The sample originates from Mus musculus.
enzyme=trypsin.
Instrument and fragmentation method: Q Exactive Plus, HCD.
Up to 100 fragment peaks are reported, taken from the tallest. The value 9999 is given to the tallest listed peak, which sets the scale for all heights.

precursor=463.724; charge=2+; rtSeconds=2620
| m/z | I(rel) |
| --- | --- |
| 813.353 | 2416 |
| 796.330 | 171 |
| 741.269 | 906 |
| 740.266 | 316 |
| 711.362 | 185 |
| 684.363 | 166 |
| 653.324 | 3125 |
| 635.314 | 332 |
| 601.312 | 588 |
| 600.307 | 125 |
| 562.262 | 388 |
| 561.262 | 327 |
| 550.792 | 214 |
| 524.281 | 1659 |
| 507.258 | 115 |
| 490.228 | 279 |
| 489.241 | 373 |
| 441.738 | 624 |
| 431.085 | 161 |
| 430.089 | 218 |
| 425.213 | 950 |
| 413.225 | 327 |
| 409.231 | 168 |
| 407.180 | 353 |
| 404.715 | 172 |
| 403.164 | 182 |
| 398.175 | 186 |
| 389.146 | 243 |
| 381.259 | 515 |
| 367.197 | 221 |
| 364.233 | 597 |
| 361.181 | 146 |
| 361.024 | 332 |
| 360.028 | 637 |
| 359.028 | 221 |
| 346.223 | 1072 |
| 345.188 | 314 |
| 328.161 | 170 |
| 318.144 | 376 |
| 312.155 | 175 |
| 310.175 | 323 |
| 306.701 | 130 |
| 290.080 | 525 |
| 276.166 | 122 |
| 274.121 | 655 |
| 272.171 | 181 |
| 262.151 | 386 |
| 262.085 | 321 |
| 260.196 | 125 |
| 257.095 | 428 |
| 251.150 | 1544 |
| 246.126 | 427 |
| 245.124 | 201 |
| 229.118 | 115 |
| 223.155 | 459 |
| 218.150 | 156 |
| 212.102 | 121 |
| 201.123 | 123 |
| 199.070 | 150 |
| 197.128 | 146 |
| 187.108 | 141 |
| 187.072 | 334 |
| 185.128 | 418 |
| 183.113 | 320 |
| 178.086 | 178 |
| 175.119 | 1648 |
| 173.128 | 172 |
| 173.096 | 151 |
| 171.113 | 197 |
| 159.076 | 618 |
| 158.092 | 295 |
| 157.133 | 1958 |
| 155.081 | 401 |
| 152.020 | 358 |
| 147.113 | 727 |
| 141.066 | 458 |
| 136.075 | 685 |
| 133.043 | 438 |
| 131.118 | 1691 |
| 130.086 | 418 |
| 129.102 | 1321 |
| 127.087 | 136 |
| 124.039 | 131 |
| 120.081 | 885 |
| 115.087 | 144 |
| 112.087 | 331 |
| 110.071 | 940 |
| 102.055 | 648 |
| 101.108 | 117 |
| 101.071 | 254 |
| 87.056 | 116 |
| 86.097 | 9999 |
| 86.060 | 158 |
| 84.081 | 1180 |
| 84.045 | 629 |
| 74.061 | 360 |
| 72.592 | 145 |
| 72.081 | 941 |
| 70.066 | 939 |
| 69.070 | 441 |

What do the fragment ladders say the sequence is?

Since the precursor at m/z 463.724 has charge 2+, its neutral mass is 925.433 Da.

With water plus a proton (19.018) as the starting point, the y ladder from the C-terminus reads:
y1 175.119: +156.101 = R
y2 262.151: +87.032 = S
y3 425.213: +163.062 = Y
y4 524.281: +99.068 = V
y5 653.324: +129.043 = E
y6 813.353: +160.029 = C(+57.02)
Last y ion to whole peptide (MH+): 113.09 = L/I

b ladder (N-terminus first), start = proton (1.007):
b2 274.121: +273.114 = perhaps C(+57.02) + L/I, or S + W (order unknown)
b3 403.164: +129.043 = E

The peptide that matches is IC[Carbamidomethyl]EVYSR, with a calculated mass of 925.433 Da. The mass differences alone cannot distinguish L from I.

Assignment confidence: confident, 99%
Peak annotations:
- y1, 175.12
- y2, 262.15
- y3, 425.21
- y4, 524.28
- y5, 653.32
- y6, 813.35
- y6 2+, 407.18
- b2, 274.12
- b3, 403.16
- y1-NH3, 158.09
- y2-NH3, 245.12
- y4-NH3, 507.26
- y5-H2O, 635.31
- y6-NH3, 796.33
- y6-H2O 2+, 398.18
- a2, 246.13
- internal EV-CO, 201.12
- internal EV, 229.12
- internal C[Carbamidomethyl]E-CO, 262.09
- internal C[Carbamidomethyl]E, 290.08
- internal C[Carbamidomethyl]EV, 389.15
- imm. V, 72.08
- imm. E-H2O, 84.05
- imm. L/I, 86.10
- imm. E, 102.06
- imm. R-NH3, 112.09
- imm. C(cam), 133.04
- imm. Y, 136.08